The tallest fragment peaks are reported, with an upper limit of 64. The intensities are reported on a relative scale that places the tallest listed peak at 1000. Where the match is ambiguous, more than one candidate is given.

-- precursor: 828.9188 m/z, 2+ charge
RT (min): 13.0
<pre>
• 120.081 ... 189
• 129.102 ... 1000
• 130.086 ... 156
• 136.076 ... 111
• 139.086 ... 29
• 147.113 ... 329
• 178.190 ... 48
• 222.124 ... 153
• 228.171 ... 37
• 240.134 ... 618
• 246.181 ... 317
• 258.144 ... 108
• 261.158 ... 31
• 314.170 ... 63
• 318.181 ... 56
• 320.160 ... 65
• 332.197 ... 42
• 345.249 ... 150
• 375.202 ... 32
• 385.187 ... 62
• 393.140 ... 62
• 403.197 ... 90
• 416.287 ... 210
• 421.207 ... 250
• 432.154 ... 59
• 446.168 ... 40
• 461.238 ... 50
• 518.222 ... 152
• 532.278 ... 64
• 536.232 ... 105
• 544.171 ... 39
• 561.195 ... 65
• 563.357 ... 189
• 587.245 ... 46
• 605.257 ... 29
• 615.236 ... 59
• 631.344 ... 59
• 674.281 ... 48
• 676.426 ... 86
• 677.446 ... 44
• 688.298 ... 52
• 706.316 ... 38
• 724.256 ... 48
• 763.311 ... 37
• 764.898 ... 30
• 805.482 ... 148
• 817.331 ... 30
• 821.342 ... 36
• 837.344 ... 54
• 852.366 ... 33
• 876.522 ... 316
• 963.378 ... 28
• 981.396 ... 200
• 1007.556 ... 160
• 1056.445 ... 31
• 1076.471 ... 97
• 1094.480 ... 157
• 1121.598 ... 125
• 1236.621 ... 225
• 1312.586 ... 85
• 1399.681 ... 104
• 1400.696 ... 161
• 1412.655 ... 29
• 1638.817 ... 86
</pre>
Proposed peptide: EKYDNMAELFAVVK
Probability correct: 99%
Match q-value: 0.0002; Measured neutral mass: 1655.823 Da; Order taken from the database: E1-K2
Ion assignments:
147.113 y1
246.181 y2
345.249 y3
416.287 y4
563.357 y5
805.482 y7
876.522 y8
1007.556 y9
1121.598 y10
1236.621 y11
1399.681 y12
258.144 b2
421.207 b3
536.232 b4
981.396 b8
1094.480 b9
1312.586 b11
129.102 y1-H2O
130.086 y1-NH3
228.171 y2-H2O
240.134 b2-H2O
403.197 b3-H2O
518.222 b4-H2O
763.311 b6-H2O
963.378 b8-H2O
1076.471 b9-H2O
261.158 LF internal
314.170 AEL internal
318.181 FAV internal
332.197 LFA internal
393.140 YDN internal
432.154 DNMA internal
446.168 NMAE internal
461.238 AELF internal
120.081 immonium F
136.076 immonium Y
1400.696 y12+i

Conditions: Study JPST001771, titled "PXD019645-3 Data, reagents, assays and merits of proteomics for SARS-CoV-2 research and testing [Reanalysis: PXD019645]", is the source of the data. The sample: material: cells. The proteins had been digested by trypsin. Note that the instrument was Orbitrap Fusion Lumos.